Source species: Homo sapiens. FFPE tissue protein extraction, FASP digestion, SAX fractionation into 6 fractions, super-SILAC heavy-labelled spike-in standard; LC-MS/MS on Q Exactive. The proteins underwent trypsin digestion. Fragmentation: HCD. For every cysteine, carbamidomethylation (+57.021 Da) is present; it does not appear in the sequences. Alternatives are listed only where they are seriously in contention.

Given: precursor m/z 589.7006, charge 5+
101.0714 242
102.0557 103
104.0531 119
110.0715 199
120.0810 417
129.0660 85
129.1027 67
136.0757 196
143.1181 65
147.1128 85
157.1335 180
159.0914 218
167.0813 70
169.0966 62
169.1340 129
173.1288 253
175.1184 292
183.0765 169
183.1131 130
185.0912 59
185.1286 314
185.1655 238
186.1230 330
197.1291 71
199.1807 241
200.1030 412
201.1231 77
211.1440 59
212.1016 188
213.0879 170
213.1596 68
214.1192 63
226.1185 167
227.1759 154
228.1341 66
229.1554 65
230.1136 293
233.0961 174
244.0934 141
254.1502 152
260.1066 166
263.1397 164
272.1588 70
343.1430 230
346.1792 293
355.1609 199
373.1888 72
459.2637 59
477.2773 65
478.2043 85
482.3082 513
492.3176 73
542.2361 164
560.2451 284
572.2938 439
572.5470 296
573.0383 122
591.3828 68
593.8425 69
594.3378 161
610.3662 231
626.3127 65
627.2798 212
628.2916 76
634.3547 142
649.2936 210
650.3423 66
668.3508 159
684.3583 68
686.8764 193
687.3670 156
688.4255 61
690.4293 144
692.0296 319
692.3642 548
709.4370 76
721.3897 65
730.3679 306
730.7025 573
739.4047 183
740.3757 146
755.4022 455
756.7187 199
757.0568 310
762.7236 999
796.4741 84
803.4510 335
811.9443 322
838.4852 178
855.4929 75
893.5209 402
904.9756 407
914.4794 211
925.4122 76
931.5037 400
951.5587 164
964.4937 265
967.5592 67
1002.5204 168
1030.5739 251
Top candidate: AQMQTVPN(deam)AGHWIHADRPQDFIAAIR [likely, 80%]; AQMQTVPNAGHWIHADRPQDFIAAIR at M+1 [unlikely, 10%]
Organism: Homo sapiens | Precursor neutral mass: 2943.467 Da
Interpreted peaks (top candidate):
101.0714: imm Q
104.0531: imm M
110.0715: imm H
120.0810: imm F
159.0914: imm W
175.1184: y1
183.0765: b2-17
200.1030: b2
244.0934: internal N(deam)AG
478.2043: internal PN(deam)AGH
542.2361: b5-18
560.2451: b5
593.8425: y10^2+
668.3508: y17^3+
686.8764: y12^2+
690.4293: y6
692.0296: y18^3+
692.3642: y18^3+ isotope
730.3679: y19^3+
730.7025: y19^3+ isotope
755.4022: y13^2+
762.7236: y20^3+
811.9443: y14^2+
904.9756: y15^2+
925.4122: b9-17
964.4937: y16-18^2+
1030.5739: y9